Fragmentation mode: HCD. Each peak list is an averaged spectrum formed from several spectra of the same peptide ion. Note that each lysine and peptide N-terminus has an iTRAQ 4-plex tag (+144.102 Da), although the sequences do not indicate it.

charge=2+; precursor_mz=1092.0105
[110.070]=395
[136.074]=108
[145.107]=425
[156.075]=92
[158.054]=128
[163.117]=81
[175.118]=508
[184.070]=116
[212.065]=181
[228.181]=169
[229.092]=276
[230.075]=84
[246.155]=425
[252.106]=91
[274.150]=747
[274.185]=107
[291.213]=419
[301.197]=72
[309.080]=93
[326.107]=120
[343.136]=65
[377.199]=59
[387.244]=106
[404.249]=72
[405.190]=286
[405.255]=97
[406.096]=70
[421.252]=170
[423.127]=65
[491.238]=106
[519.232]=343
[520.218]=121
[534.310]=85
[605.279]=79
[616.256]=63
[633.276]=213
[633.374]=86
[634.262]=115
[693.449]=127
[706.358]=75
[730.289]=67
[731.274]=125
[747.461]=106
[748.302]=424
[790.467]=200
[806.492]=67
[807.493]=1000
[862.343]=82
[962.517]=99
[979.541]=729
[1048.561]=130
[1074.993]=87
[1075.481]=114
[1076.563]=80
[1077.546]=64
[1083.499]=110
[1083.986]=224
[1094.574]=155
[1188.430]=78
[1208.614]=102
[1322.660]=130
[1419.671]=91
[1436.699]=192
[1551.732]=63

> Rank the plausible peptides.
1) EMNNDNNNNGDNKFVR: confident, 99%

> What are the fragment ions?
y5 at 807.49, b1 at 274.15, y7 at 979.54, y1 at 175.12, whole tag at 145.11, a1 at 246.16, b5 at 748.30, b3 at 519.23, b2 at 405.19, internal NN at 229.09, prec-NH3^2+ iso1 at 1083.99, b4 at 633.28, y5-NH3 at 790.47, y3 at 421.25, y4 at 693.45, b5-NH3 at 731.27, prec-NH3^2+ at 1083.50, y2 at 274.19, a3 at 491.24, internal NK at 387.24, y7-NH3 at 962.52, internal NKFV at 633.37, internal NKF at 534.31, internal ND at 230.08, b6 at 862.34, y8-NH3 at 1076.56, a4 at 605.28, b5-H2O at 730.29, internal NNN at 343.14, a2 at 377.20

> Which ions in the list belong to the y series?
y1, y2, y3, y4, y5 and y7.

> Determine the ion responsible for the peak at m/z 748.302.
The ion b5 gives the peak at m/z 748.302; it corresponds to the first 5 residues (EMNND), charge 1+.